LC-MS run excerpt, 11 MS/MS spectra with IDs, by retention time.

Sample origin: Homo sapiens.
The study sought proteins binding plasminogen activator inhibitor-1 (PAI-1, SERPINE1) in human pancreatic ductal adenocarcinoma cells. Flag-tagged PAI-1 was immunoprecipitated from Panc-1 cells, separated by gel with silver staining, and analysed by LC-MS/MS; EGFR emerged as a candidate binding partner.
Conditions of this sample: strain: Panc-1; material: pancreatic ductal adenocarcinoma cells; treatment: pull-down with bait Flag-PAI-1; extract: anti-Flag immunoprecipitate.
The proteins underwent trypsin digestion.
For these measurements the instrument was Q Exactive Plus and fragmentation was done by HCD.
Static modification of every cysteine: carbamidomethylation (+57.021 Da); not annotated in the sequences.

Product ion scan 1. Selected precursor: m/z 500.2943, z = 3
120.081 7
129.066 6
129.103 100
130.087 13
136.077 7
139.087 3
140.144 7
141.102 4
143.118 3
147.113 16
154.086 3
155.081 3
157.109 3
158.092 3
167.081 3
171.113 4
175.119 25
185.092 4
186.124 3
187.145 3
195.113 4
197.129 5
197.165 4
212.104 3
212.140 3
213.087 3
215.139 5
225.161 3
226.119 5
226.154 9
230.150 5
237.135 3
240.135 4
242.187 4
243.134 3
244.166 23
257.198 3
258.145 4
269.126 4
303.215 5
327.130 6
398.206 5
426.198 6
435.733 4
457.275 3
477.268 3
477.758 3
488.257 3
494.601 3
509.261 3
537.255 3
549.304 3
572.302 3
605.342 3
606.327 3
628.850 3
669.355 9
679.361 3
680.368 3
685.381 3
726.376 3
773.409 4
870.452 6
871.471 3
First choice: KLETTKKPDNVPK selected as M+1
How sure: very high, 99%
Matched intensity: 46%
Residues the ladder does not order: E3-K7, N10-V11
Peak annotations: 129.103 (y1-H2O+), 244.166 (y2+), 147.113 (y1+), 130.087 (y1-NH3+), 669.355 (y6+), 226.154 (y2-H2O+), 242.187 (b2+), 225.161 (b2-NH3+), 628.850 (y11++), 457.275 (y4+), 572.302 (y5+), 685.381 (y12++)

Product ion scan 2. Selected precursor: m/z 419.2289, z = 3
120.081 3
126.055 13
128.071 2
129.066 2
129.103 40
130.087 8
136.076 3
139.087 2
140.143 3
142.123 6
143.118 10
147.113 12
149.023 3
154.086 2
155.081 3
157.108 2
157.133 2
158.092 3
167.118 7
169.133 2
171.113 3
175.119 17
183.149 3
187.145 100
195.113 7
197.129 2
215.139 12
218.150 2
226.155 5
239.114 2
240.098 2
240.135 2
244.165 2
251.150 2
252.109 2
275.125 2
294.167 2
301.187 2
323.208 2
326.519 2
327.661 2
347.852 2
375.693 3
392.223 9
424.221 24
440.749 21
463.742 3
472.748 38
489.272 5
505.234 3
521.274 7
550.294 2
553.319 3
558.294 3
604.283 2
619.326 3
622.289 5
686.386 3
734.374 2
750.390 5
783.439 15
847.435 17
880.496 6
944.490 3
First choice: TIPPPKEQM[Oxidation]AK
How sure: very high, 99%
Matched intensity: 74%
Residues the ladder does not order: T1-I2, E7-M9
Peak annotations: 187.145 (a2+), 129.103 (y1-H2O+), 472.748 (y8++), 424.221 (y7++), 440.749 (y8-CH4SO++), 847.435 (y7+), 783.439 (y7-CH4SO+), 215.139 (b2+), 147.113 (y1+), 392.223 (y7-CH4SO++), 130.087 (y1-NH3+), 167.118 (int PP-CO), 195.113 (int PP), 521.274 (y9++), 880.496 (y8-CH4SO+), 622.289 (y5+), 489.272 (y9-CH4SO++), 226.155 (int PK), 944.490 (y8+), 686.386 (y6-CH4SO+), 463.742 (y8-H2O++), 375.693 (y6++), 218.150 (y2+), 347.852 (y9+++), 197.129 (b2-H2O+), 301.187 (y3-CH4SO+), 323.208 (int PPK)

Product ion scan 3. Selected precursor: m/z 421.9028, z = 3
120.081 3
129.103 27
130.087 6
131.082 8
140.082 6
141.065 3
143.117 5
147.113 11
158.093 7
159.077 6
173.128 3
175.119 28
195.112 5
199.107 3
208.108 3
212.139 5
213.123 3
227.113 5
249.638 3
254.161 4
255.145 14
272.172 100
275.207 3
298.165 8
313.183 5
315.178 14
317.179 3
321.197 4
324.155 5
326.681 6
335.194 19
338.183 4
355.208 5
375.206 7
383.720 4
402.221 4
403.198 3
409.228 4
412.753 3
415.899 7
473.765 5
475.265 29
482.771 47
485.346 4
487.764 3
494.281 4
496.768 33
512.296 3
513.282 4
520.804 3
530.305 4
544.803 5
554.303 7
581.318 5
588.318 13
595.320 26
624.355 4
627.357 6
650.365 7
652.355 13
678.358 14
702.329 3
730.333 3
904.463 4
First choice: ASRPTRPPEPR
How sure: very high, 99%
Matched intensity: 65%
Residues the ladder does not order: A1-S2, P4-T5, P8-E9
Peak annotations: 272.172 (y2+), 496.768 (b9++), 475.265 (y8++), 175.119 (y1+), 595.320 (y5+), 335.194 (b6++), 315.178 (b3+), 678.358 (int PTRPPE), 255.145 (y2-NH3+), 652.355 (b6-NH3+), 588.318 (y10-NH3++), 298.165 (y5++), 131.082 (a2+), 158.093 (b3++), 415.899 (precursor-H2O+++), 375.206 (b7-NH3++), 326.681 (b6-NH3++), 159.077 (b2+), 355.208 (int RPT), 544.803 (y9-NH3++), 195.112 (int PP), 324.155 (int PPE), 383.720 (b7++), 254.161 (y2-H2O+), 513.282 (b5+), 141.065 (b2-H2O+), 317.179 (y8+++), 199.107 (int PT), 487.764 (b9-H2O++), 249.638 (y4++)

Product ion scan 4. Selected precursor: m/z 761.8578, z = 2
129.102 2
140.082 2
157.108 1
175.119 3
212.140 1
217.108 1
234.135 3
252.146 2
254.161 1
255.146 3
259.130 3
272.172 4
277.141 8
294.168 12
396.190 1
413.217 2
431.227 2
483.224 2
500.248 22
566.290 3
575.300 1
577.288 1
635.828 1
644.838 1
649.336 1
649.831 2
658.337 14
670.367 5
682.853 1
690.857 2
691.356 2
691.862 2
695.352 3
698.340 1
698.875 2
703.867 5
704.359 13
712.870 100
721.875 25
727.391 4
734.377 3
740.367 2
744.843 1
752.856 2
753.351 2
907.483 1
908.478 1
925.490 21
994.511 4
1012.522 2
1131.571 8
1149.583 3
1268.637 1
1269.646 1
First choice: HRHS[Phospho]PTGPPGFPR
How sure: very high, 99%
Matched intensity: 66%
Residues the ladder does not order: H1-R2, P5-T6, P8-F11
Peak annotations: 712.870 (precursor-H3PO4++), 500.248 (b4-H3PO4+), 925.490 (y9+), 294.168 (b2+), 1131.571 (y11-H3PO4+), 277.141 (b2-NH3+), 670.367 (y6+), 994.511 (y10-H3PO4+), 272.172 (y2+), 727.391 (y7+), 255.146 (y2-NH3+), 175.119 (y1+), 566.290 (y11-H3PO4++), 753.351 (precursor-NH3++), 752.856 (precursor-H2O++), 431.227 (b3+), 413.217 (b3-H2O+), 908.478 (y9-H2O+ isotope), 907.483 (y9-H2O+), 254.161 (y2-H2O+), 577.288 (b11-H3PO4++), 157.108 (y1-H2O+)

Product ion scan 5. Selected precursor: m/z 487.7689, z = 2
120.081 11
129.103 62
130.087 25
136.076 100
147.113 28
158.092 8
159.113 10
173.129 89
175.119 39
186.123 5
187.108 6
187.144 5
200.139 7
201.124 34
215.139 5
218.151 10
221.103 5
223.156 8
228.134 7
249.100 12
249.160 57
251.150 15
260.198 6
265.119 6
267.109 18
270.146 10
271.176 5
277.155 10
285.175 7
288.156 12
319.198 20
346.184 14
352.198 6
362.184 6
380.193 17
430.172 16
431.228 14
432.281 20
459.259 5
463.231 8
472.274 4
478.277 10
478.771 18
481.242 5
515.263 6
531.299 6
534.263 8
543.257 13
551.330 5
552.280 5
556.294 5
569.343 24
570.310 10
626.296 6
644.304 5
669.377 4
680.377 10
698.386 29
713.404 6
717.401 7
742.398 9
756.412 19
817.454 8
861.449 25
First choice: LYEHLTAK
How sure: very high, 99%
Matched intensity: 62%
Residues the ladder does not order: none
Peak annotations: 136.076 (imm Y), 129.103 (y1-H2O+), 249.160 (a2+), 201.124 (y2-NH3+), 698.386 (y6+), 147.113 (y1+), 861.449 (y7+), 130.087 (y1-NH3+), 569.343 (y5+), 432.281 (y4+), 319.198 (y3+), 267.109 (int EH), 380.193 (int EHL), 430.172 (int YEH), 251.150 (int HL), 431.228 (y7++), 543.257 (b4+), 249.100 (int EH-H2O), 680.377 (y6-H2O+), 218.151 (y2+), 277.155 (b2+), 223.156 (int HL-CO), 285.175 (y5++), 200.139 (y2-H2O+), 362.184 (int EHL-H2O), 515.263 (a4+), 352.198 (int HLT), 187.144 (int LT-CO), 481.242 (int EHLT), 215.139 (int LT), 551.330 (y5-H2O+)

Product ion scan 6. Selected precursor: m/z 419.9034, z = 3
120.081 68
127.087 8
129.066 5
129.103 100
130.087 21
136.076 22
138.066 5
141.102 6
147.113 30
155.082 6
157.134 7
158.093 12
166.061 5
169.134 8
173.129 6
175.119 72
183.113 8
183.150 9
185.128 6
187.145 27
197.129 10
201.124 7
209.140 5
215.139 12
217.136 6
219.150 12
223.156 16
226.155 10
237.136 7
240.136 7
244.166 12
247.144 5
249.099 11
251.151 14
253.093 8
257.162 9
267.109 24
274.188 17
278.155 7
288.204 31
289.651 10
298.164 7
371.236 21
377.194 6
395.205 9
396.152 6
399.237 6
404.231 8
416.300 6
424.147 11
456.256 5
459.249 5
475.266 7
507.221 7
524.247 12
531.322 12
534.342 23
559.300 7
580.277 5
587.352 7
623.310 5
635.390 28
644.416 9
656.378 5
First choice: KEHEVTIFVR
How sure: very high, 99%
Matched intensity: 33%
Residues the ladder does not order: K1-H3, I7-F8
Peak annotations: 175.119 (y1+), 120.081 (imm F), 635.390 (y5+), 534.342 (y4+), 274.188 (y2+), 524.247 (b4+), 158.093 (y1-NH3+), 257.162 (y2-NH3+), 395.205 (b3+), 404.231 (y3-NH3+), 240.136 (b2-H2O+), 507.221 (b4-NH3+), 377.194 (b3-H2O+), 396.152 (int EHE), 623.310 (b5+)

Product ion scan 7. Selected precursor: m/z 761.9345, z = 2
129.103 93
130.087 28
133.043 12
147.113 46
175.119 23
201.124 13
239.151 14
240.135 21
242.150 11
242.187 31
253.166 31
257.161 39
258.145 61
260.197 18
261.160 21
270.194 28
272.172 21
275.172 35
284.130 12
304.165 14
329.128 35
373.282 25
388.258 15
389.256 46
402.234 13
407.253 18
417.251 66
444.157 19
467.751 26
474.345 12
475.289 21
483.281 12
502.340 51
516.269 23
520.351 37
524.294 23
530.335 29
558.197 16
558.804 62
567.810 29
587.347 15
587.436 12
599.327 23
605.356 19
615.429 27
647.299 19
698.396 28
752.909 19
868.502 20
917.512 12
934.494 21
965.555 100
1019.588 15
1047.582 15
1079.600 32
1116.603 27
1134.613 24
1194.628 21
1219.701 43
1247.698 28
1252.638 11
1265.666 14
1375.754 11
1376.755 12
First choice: LRHPTPTMLSIQK selected as M+1
How sure: very high, 99%
Matched intensity: 47%
Residues the ladder does not order: L1-R2, P4-T5, P6-T7
Peak annotations: 129.103 (y1-H2O+), 558.804 (b10-H2O++), 258.145 (y2-NH3+), 147.113 (y1+), 1219.701 (a11+), 257.161 (y2-H2O+), 275.172 (y2+), 253.166 (b2-NH3+), 567.810 (b10++), 1247.698 (b11+), 270.194 (b2+), 130.087 (y1-NH3+), 1116.603 (b10-H2O+), 467.751 (b8++), 1134.613 (b10+), 524.294 (b9++), 475.289 (y4+), 934.494 (b8+), 605.356 (b5+), 407.253 (b3+), 587.347 (b5-H2O+), 1019.588 (a9+), 388.258 (y3+), 1047.582 (b9+), 402.234 (b7++), 1376.755 (b12+ isotope), 917.512 (y8+), 1375.754 (b12+)

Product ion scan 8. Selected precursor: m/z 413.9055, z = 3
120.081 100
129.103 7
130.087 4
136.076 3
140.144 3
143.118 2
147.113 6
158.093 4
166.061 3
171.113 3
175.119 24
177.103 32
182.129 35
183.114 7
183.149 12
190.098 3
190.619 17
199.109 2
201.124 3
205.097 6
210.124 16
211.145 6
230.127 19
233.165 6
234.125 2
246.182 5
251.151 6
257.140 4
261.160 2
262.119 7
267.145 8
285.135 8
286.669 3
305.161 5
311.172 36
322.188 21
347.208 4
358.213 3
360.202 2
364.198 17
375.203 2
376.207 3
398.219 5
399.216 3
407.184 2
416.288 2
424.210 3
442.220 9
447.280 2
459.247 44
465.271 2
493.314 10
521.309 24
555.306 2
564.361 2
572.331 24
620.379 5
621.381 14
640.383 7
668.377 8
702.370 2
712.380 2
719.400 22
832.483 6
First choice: QVT[Dehydrated]PLFIHFR
How sure: high, 85%
Other candidates: none of these, very low, 15%
Matched intensity: 68%
Residues the ladder does not order: Q1-T3
Peak annotations: 120.081 (imm F), 459.247 (y3+), 311.172 (b3+), 175.119 (y1+), 521.309 (b5+), 572.331 (y4+), 719.400 (y5+), 322.188 (y2+), 230.127 (y3++), 210.124 (b2-H2O+), 183.149 (int PL-CO), 493.314 (a5+), 442.220 (y3-NH3+), 668.377 (b6+), 285.135 (int HF), 640.383 (a6+), 183.114 (int VT[Dehydrated]), 832.483 (y6+), 251.151 (int IH), 211.145 (int PL), 233.165 (int LF-CO), 305.161 (y2-NH3+), 398.219 (int FIH), 257.140 (int HF-CO), 158.093 (y1-NH3+), 286.669 (y4++), 358.213 (int PLF), 261.160 (int LF), 360.202 (y5++), 555.306 (y4-NH3+), 465.271 (y7++), 702.370 (y5-NH3+)

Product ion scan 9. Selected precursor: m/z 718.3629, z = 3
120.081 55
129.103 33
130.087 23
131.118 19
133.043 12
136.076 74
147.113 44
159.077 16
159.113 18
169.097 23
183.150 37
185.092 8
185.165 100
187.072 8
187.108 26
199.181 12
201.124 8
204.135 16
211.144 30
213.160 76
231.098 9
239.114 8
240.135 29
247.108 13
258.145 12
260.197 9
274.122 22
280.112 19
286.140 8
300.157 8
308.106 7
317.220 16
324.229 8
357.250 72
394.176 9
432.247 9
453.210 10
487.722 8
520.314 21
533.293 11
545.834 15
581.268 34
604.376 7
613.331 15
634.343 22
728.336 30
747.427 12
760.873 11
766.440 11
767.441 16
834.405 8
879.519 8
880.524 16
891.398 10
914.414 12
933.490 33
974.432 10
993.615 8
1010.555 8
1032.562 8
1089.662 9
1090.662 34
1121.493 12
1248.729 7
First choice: VLLCFSN[Deamidated]GNHYDIVYPIK
How sure: high, 95%
Matched intensity: 42%
Residues the ladder does not order: V1-L2, L3-C4, S6-H10, Y11-V14
Peak annotations: 185.165 (a2+), 213.160 (b2+), 136.076 (imm Y), 357.250 (y3+), 120.081 (imm F), 147.113 (y1+), 129.103 (y1-H2O+), 130.087 (y1-NH3+), 520.314 (y4+), 133.043 (imm C(cam)), 760.873 (y13++), 260.197 (y2+), 1010.555 (y8+), 834.405 (y14++)

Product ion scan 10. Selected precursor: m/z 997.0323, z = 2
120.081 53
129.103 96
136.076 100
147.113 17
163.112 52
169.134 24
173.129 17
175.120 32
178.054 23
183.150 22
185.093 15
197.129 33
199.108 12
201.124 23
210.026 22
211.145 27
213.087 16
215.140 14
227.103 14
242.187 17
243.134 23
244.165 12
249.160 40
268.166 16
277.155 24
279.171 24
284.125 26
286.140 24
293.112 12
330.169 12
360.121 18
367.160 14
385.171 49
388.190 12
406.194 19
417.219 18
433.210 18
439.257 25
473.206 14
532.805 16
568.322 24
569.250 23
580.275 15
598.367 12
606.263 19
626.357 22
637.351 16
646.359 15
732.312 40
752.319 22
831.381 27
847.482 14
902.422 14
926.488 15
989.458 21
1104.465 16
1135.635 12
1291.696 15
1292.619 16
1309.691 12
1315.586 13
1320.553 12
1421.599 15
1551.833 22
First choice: KIPDATPLLDASSLEYLF
How sure: high, 90%
Matched intensity: 29%
Residues the ladder does not order: K1-I2, P3-T6, P7-D10, L14-E15, L17-F18
Peak annotations: 136.076 (imm Y), 120.081 (imm F), 385.171 (int PDAT), 284.125 (int PDA), 439.257 (int PLLD), 279.171 (y2+), 568.322 (b11++), 626.357 (b6+), 1551.833 (b15+), 242.187 (b2+), 532.805 (b10++), 1291.696 (b13-H2O+), 1135.635 (b11+), 330.169 (int SLE), 1309.691 (b13+)

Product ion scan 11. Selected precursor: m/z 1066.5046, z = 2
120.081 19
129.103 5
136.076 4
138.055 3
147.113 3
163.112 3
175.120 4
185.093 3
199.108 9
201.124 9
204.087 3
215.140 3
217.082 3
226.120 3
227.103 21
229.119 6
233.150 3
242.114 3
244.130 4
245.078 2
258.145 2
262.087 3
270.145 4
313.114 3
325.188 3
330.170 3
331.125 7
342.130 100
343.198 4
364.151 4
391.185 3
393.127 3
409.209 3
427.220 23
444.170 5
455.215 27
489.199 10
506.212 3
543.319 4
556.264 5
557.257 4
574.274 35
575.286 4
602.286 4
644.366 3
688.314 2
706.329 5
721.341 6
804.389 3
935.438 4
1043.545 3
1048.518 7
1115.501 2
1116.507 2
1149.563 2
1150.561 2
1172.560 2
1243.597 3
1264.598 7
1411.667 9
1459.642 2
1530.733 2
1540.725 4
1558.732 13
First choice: DKVSLTCMITDFFPEDIT
How sure: very high, 99%
Matched intensity: 70%
Residues the ladder does not order: D1-K2, S4-L5, P14-D16, I17-T18
Peak annotations: 342.130 (int PED), 574.274 (y5+), 455.215 (int PEDI), 227.103 (b2-NH3+), 120.081 (imm F), 1558.732 (b13+), 489.199 (int FPED), 1411.667 (b12+), 1048.518 (b9+), 1264.598 (b11+), 721.341 (y6+), 556.264 (y5-H2O+), 706.329 (b12++), 1540.725 (b13-H2O+), 935.438 (b8+), 575.286 (b10++), 343.198 (b3+), 244.130 (b2+), 364.151 (int TDF), 543.319 (b5+), 233.150 (y2+), 226.120 (b2-H2O+), 644.366 (b6+), 804.389 (b7+), 506.212 (int LTCM), 330.170 (y3-H2O+), 215.140 (y2-H2O+), 325.188 (b3-H2O+), 393.127 (int TCM), 1150.561 (b10+ isotope), 1530.733 (a13+), 1149.563 (b10+)